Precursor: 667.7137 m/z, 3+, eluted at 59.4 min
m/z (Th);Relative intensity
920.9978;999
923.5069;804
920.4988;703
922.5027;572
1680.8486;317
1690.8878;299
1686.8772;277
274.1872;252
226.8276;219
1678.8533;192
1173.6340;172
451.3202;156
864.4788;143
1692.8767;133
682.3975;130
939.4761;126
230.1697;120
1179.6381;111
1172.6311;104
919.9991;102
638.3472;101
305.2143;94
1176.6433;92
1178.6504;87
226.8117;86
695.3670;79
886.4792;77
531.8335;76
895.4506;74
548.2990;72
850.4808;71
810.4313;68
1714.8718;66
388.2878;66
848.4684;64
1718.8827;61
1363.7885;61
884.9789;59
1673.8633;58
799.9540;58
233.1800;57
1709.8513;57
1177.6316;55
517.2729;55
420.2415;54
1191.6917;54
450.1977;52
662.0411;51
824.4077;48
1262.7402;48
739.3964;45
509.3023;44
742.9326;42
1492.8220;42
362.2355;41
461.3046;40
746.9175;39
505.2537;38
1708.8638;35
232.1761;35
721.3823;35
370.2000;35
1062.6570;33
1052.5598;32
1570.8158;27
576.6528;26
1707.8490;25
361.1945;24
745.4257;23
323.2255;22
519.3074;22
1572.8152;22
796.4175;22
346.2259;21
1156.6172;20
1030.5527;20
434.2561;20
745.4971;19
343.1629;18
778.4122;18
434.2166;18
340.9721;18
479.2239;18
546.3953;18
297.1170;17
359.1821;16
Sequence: (tmtpro)-GFETAEIK(tmtpro)NEVR [very strong]
Modified residues: a TMTpro tag on the N-terminus and a TMTpro tag on K8
Elemental formula: C76[13C]14H147N19[15N]4O27
Calculated mass: 2000.1188 Da
Error: +0.2 ppm
Intensity explained: 19%
Backbone bonds with an ion: 10 of 11
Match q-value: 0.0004
Protein match: Outer membrane protein beta-barrel domain-containing protein (Bd0100, Q6MRI0)
Residues: 148-159
Organism: Bdellovibrio bacteriovorus
Neutral mass: 2000.119 Da
Ion assignments: 274.1872 (y2) | 517.2729 (y4) | 1062.6570 (y6) | 531.8335 (y6^2) | 1191.6917 (y7) | 1262.7402 (y8) | 1363.7885 (y9) | 682.3975 (y9^2) | 1492.8220 (y10) | 746.9175 (y10^2) | 362.2355 (b1) | 509.3023 (b2) | 638.3472 (b3) | 739.3964 (b4) | 810.4313 (b5) | 939.4761 (b6) | 1052.5598 (b7) | 742.9326 (b8^2) | 799.9540 (b9^2) | 864.4788 (b10^2) | 721.3823 (b4-18) | 662.0411 (prec-17^3) | 305.2143 (tag ion)

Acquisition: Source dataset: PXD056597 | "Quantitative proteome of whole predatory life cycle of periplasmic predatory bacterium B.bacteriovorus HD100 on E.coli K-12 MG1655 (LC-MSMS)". The origin of the sample is Bdellovibrio bacteriovorus HD100. Sample details: strain: HD100 and K-12 MG1655; material: cell pellet; genotype: wild type; medium: Ca/HEPES buffer. For digestion, trypsin was used. Instrument for these spectra: Orbitrap Fusion Lumos.